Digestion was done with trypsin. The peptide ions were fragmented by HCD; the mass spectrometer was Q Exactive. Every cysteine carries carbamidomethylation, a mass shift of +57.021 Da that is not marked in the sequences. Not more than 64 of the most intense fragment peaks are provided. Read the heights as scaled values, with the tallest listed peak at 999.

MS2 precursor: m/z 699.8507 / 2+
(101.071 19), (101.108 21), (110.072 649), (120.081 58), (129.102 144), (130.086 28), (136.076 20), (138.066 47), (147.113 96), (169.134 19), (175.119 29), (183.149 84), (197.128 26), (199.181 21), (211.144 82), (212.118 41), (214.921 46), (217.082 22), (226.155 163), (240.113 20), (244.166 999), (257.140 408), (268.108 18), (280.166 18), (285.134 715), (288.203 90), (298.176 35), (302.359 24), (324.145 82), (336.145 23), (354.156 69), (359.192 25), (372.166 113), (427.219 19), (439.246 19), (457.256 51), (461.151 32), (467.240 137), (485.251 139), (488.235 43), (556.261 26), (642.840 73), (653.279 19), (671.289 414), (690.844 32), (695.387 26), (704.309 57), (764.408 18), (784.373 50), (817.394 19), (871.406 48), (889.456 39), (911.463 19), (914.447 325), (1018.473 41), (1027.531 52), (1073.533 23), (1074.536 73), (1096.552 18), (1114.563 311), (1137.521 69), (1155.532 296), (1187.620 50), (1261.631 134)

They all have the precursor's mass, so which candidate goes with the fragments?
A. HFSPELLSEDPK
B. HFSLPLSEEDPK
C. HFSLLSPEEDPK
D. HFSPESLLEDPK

Select B (HFSLPLSEEDPK). Ion matches (b and y): 11 for A, 16 for B, 13 for C and 11 for D.

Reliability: 0.99
Fragment matches: 147.113 y1, 244.166 y2, 359.192 y3, 488.235 y4, 704.309 y6, 817.394 y7, 914.447 y8, 1027.531 y9, 1114.563 y10, 1261.631 y11, 285.134 b2, 372.166 b3, 485.251 b4, 695.387 b6, 911.463 b8, 1155.532 b10, 129.102 y1-H2O, 130.086 y1-NH3, 226.155 y2-H2O, 1096.552 y10-H2O, 354.156 b3-H2O, 467.240 b4-H2O, 764.408 b7-H2O, 1137.521 b10-H2O, 257.140 a2, 457.256 a4, 690.844 p-H2O 2+, 183.149 LP-CO internal, 211.144 LP internal, 217.082 SE internal, 280.166 SLP-H2O internal, 298.176 SLP internal, 427.219 PLSE internal, 461.151 SEED internal, 556.261 PLSEE internal, 671.289 PLSEED internal, 101.108 imm K, 110.072 imm H, 120.081 imm F